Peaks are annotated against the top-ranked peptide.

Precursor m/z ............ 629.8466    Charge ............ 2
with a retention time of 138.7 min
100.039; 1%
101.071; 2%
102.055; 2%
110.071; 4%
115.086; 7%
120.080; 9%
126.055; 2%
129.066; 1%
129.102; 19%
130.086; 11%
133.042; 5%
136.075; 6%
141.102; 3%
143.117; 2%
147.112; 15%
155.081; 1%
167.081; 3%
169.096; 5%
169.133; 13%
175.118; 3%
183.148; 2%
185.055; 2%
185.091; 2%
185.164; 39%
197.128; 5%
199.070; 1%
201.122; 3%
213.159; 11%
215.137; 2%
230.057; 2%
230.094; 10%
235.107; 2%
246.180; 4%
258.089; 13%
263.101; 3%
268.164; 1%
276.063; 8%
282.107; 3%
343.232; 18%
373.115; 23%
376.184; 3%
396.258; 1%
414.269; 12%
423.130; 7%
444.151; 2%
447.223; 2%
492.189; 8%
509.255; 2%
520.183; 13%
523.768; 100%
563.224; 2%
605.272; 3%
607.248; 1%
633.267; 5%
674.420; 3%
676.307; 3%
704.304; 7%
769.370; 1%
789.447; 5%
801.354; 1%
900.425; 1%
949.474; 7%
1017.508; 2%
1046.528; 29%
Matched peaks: 120.080: imm(F), 129.102: y1-H2O, 130.086: y1-NH3, 133.042: imm(C(cam)), 141.102: int AP-CO, 147.112: y1, 169.096: int AP, 169.133: int VP-CO, 185.164: a2, 197.128: int VP, 213.159: b2, 230.094: int PC[Carbamidomethyl]-CO, 235.107: int DF-CO, 246.180: y2, 258.089: int PC[Carbamidomethyl], 263.101: int DF, 268.164: int APV, 276.063: int C[Carbamidomethyl]D, 343.232: y3, 373.115: int PC[Carbamidomethyl]D, 376.184: int DFI, 396.258: y4-H2O, 414.269: y4, 423.130: int C[Carbamidomethyl]DF, 447.223: int DFIA, 520.183: int PC[Carbamidomethyl]DF, 523.768: y9²⁺, 633.267: int PC[Carbamidomethyl]DFI, 674.420: y6, 704.304: int PC[Carbamidomethyl]DFIA, 789.447: y7, 949.474: y8, 1046.528: y9
Candidate sequences: {"LVPC[Carbamidomethyl]DFIAPVK": 0.99}
PTMs: carbamidomethylation on C4
Chemical formula: C59H95N13O15S
Monoisotopic mass: 1257.6791 Da
Error: -0.4 ppm
Cleavages seen: 8 of 10
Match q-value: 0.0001
From protein: Glucose-6-phosphate isomerase (bma-gpi-1, A0A0I9NC48)
Protein positions: 771-781
Protein's organism: Brugia malayi
Residues the ladder does not order: L1-V2, F6-I7

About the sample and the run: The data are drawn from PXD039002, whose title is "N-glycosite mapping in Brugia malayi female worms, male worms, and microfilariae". Material from Brugia malayi was analysed. Conditions of this sample: material: whole worms; time: adult male; treatment: PNGase F deglycosylation in 18O water; extract: total tryptic peptides (no enrichment). Protease: trypsin. Measurements were performed with Q Exactive as the instrument.